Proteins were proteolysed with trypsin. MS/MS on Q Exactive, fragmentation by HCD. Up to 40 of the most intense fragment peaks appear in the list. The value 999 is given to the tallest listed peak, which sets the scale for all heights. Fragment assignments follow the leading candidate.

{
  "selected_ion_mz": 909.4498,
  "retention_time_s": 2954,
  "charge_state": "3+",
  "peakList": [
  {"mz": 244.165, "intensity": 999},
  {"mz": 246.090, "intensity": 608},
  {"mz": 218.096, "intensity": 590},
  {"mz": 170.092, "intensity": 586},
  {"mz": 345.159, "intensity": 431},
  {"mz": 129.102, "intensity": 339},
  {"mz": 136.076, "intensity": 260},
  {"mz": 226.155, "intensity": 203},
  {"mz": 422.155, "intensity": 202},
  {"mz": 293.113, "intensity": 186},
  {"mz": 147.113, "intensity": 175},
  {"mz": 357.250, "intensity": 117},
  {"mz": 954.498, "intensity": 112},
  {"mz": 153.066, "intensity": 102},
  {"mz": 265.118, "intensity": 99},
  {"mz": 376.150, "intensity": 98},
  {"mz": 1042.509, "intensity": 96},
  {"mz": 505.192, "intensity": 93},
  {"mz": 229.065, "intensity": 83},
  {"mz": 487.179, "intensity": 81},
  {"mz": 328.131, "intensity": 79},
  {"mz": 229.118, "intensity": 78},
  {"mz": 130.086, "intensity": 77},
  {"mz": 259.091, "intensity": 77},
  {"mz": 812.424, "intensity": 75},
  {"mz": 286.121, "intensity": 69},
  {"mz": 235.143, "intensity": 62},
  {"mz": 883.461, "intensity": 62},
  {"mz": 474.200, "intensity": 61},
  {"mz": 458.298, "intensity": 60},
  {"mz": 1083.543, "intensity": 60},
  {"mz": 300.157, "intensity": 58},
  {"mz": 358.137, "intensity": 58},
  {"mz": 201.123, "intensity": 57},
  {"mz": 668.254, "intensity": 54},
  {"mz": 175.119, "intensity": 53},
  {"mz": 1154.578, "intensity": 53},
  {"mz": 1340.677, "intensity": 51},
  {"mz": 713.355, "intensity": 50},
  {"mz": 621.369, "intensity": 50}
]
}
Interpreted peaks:
147.113  y1 +K
244.165  y2 +P
357.250  y3 +I
458.298  y4 +T
1042.509  y8
246.090  b2 +NM
345.159  b3 +V
474.200  b4 +E
129.102  y1-H2O
130.086  y1-NH3
226.155  y2-H2O
229.065  b2-NH3
328.131  b3-NH3
218.096  a2
201.123  VE-CO internal
229.118  VE internal
259.091  EE internal
265.118  YT internal
293.113  YE internal
300.157  VEA internal
422.155  YEE internal
136.076  imm Y
Rank 1: NMVEAAAVRDLQEASVYEEYTIPK 0.90
Modified residues: none | Elemental formula: C119H188N30O41S | Calculated monoisotopic mass: 2725.3269 Da | Precursor mass error: +0.2 ppm | Intensity explained: 74% | Bonds covered: 8 of 23 | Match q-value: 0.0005 | Precursor neutral mass: 2725.328 Da | Stretches of unproven order: N1-M2, A5-V16, Y17-Y20